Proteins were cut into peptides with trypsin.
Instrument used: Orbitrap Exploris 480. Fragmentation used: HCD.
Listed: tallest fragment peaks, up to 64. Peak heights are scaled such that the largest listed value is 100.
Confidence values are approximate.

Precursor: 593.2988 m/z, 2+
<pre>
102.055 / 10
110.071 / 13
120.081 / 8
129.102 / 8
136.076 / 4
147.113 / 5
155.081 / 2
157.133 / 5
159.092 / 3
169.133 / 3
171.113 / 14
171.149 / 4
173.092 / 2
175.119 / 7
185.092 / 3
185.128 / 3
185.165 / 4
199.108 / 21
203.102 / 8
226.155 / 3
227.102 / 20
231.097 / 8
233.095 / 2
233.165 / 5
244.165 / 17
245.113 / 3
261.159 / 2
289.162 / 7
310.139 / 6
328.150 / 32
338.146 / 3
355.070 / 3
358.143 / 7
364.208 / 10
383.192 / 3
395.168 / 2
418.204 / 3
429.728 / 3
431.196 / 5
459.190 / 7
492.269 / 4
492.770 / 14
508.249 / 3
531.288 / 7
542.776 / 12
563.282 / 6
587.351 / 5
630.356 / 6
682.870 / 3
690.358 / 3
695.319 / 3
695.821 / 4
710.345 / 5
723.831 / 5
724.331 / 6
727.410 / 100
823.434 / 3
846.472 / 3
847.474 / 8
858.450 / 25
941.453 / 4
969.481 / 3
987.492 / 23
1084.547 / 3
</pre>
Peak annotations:
* 175.119 = y1
* 289.162 = y2
* 418.204 = y3
* 531.288 = y4
* 630.356 = y5
* 727.410 = y6
* 364.208 = y6++
* 858.450 = y7
* 429.728 = y7++
* 987.492 = y8
* 1084.547 = y9
* 542.776 = y9++
* 199.108 = b2
* 328.150 = b3
* 459.190 = b4
* 969.481 = y8-H2O
* 310.139 = b3-H2O
* 171.113 = a2
* 431.196 = a4
* 227.102 = internal PE
* 358.143 = internal PEM
* 102.055 = immonium E
Best hit: TPEMPVLENR
Match confidence: 99%
Modifications: none
Elemental formula: C50H84N14O17S
Calculated monoisotopic mass: 1184.5860 Da
Precursor mass error: -2.5 ppm
Explained intensity: 62%
Cleavages seen: 9 of 9